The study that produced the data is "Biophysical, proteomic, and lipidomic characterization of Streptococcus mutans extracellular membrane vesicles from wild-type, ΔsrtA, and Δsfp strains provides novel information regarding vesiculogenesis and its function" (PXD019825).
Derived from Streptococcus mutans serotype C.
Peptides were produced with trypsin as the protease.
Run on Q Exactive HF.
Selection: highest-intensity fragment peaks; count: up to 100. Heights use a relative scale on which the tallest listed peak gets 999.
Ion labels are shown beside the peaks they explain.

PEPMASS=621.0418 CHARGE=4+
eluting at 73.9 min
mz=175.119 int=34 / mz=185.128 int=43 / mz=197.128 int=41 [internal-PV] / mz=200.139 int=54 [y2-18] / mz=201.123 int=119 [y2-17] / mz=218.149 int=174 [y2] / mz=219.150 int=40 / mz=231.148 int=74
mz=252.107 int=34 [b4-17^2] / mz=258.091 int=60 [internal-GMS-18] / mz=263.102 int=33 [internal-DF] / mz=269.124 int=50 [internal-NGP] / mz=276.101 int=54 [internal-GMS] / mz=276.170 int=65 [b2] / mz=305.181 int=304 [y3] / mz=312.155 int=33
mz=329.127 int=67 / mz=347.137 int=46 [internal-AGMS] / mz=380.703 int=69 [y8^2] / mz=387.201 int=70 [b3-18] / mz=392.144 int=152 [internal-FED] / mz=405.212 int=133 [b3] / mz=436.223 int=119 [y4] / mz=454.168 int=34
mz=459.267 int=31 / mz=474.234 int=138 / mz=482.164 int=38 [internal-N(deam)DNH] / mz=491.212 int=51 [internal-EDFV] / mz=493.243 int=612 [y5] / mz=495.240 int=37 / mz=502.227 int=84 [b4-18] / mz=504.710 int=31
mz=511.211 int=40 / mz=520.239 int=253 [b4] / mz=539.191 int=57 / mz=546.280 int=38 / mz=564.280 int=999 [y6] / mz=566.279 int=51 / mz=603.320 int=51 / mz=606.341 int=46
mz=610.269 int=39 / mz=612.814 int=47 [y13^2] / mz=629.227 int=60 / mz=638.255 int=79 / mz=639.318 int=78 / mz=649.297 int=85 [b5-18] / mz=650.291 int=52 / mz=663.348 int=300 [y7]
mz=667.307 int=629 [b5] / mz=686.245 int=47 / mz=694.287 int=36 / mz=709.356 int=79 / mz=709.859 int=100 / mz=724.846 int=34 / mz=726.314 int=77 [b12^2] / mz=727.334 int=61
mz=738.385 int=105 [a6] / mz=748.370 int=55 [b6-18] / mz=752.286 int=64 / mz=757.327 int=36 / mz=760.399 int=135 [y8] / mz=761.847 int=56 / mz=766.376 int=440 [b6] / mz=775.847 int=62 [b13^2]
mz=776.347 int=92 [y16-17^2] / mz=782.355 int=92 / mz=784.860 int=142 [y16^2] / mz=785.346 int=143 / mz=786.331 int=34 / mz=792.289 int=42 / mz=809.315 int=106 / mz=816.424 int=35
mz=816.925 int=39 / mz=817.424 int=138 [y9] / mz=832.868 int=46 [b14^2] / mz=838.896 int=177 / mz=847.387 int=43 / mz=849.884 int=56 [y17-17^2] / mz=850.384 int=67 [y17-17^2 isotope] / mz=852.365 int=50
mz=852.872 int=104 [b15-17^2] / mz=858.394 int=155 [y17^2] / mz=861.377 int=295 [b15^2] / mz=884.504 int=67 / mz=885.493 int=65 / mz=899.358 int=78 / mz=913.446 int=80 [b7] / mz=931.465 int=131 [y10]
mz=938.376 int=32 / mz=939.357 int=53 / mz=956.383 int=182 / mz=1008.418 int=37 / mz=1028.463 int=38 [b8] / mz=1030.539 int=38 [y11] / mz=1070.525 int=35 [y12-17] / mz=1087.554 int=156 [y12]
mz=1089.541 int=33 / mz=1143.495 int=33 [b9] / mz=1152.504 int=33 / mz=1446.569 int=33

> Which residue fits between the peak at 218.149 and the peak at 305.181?
A residue mass of 87.032, that of serine (S), matches the observed gap of 87.032.

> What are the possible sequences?
KFEDFVFN(deam)DNHGVNGPVAGMSAK, very strong, 98%

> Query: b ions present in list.
b2, b3, b4, b5, b6, b7, b8, b9, b12, b13, b14 and b15.

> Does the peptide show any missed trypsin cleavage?
Missed after K1; count 1.